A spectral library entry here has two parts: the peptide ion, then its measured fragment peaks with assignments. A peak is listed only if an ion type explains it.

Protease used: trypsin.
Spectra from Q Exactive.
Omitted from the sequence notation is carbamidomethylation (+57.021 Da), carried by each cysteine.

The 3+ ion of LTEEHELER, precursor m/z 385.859
1. 84.045   12 E-H2O immonium
2. 86.097   100 L/I immonium
3. 175.119   38 y1
4. 187.144   6 a2
5. 286.151   12 y2-H2O
6. 417.245   14 y3
7. 546.288   16 y4
8. 683.347   40 y5
9. 794.379   10 y6-H2O
10. 812.388   9 y6
11. 923.422   11 y7-H2O
12. 1042.483   13 y8
ID confidence: very high

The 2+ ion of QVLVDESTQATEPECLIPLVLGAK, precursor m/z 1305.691
1. 200.139   9 a2
2. 211.144   8 int. IP
3. 228.134   13 b2
4. 230.114   2 int. TQ
5. 245.077   4 int. DE
6. 275.172   10 y3
7. 310.212   5 int. PLV
8. 324.192   9 b3-NH3
9. 328.187   6 int. LVD
10. 341.218   16 b3
11. 344.146   3 int. VDE
12. 387.133   6 int. PEC
13. 388.255   17 y4
14. 423.260   10 b4-NH3
15. 440.287   6 b4
16. 457.229   2 int. LVDE
17. 480.318   2 int. PLVLG
18. 487.325   9 y5
19. 500.218   10 int. PECL
20. 537.304   6 b5-H2O
21. 538.285   2 b5-NH3
22. 551.355   5 int. PLVLGA
23. 600.407   2 y6
24. 613.302   12 int. PECLI
25. 667.331   6 b6-NH3
26. 684.353   2 b6
27. 697.460   100 y7
28. 810.544   9 y8
29. 854.431   2 b8-H2O
30. 872.442   2 b8
31. 923.627   2 y9
32. 982.482   4 b9-H2O
33. 1000.490   3 b9
34. 1053.512   7 b10-H2O
35. 1083.655   3 y10
36. 1283.607   6 b12-H2O
37. 1297.184   3 precursor-NH3^2
38. 1309.755   62 y12
39. 1438.799   8 y13
40. 1539.847   21 y14
41. 1610.882   17 y15
42. 1927.020   6 y18
ID confidence: very high

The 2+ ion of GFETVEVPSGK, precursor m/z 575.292
1. 84.046   12 E-H2O immonium
2. 84.082   8 K-NH3 immonium
3. 120.081   100 F immonium
4. 129.102   16 y1-H2O
5. 147.113   7 y1
6. 177.102   71 a2
7. 187.108   4 y2-NH3
8. 204.134   9 y2
9. 205.097   24 b2
10. 291.166   9 y3
11. 312.157   8 int. ETV-H2O
12. 330.164   9 int. ETV
13. 334.139   5 b3
14. 370.208   9 y4-H2O
15. 388.219   94 y4
16. 417.176   7 b4-H2O
17. 487.288   16 y5
18. 616.330   17 y6
19. 715.398   9 y7
20. 816.444   9 y8
ID confidence: very high

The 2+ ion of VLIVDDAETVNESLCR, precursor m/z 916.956
1. 175.119   12 y1
2. 185.165   60 a2
3. 199.180   11 int. LI-CO
4. 213.160   100 b2
5. 227.176   10 int. LI
6. 302.099   4 int. DDA
7. 318.124   5 y2-NH3
8. 326.244   28 b3
9. 328.186   6 int. IVD
10. 330.129   6 int. VDD
11. 335.150   8 y2
12. 401.167   6 int. VDDA
13. 425.312   3 b4
14. 441.271   3 int. LIVD
15. 448.233   5 y3
16. 535.266   26 y4
17. 655.363   3 b6
18. 664.310   11 y5
19. 761.323   6 y6-NH3
20. 778.350   45 y6
21. 877.419   27 y7
22. 960.449   4 y8-H2O
23. 978.467   64 y8
24. 1089.499   7 y9-H2O
25. 1107.510   48 y9
26. 1160.536   4 y10-H2O
27. 1178.546   50 y10
28. 1293.575   45 y11
29. 1390.578   13 y12-H2O
30. 1408.600   98 y12
31. 1489.652   10 y13-H2O
32. 1507.670   77 y13
33. 1620.756   19 y14
ID confidence: very high